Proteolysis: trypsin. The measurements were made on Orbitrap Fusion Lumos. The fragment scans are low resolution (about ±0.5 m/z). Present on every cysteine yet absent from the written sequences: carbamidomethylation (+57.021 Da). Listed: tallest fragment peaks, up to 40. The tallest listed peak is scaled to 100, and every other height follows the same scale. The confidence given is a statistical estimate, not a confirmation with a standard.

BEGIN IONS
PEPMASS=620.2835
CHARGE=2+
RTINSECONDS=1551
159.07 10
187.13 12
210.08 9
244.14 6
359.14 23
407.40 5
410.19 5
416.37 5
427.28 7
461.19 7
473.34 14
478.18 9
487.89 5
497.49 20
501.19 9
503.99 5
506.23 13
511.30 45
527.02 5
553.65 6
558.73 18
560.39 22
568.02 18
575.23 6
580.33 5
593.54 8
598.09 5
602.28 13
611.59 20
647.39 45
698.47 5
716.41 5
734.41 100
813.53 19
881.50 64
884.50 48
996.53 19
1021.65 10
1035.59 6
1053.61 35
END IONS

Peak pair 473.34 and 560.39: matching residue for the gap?
Spacing 87.05 -> serine (S), residue mass 87.03.

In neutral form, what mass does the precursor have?
Computed: 1238.552 Da. Method: (m/z − 1.00728) × 2.

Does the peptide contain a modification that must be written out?
Nope.

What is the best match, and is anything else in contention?
DAGDFSSSGGAIR
Est. probability: 99%

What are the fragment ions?
734.41 (y8) | 881.50 (y9) | 647.39 (y7) | 1053.61 (y11) | 359.14 (b4) | 560.39 (y6) | 611.59 (p-H2O++) | 996.53 (y10) | 473.34 (y5) | 506.23 (b5) | 187.13 (b2) | 159.07 (a2) | 478.18 (a5) | 244.14 (b3) | 1035.59 (y11-H2O) | 575.23 (b6-H2O) | 716.41 (y8-H2O) | 416.37 (y4)

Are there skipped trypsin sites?
Zero.

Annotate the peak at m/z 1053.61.
The ion y11 gives the peak at m/z 1053.61; it corresponds to the last 11 residues (GDFSSSGGAIR), charge 1+.

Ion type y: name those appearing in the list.
y4, y5, y6, y7, y8, y9, y10 and y11.

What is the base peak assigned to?
m/z 734.41, ion y8, the last 8 residues (SSSGGAIR), charge 1+.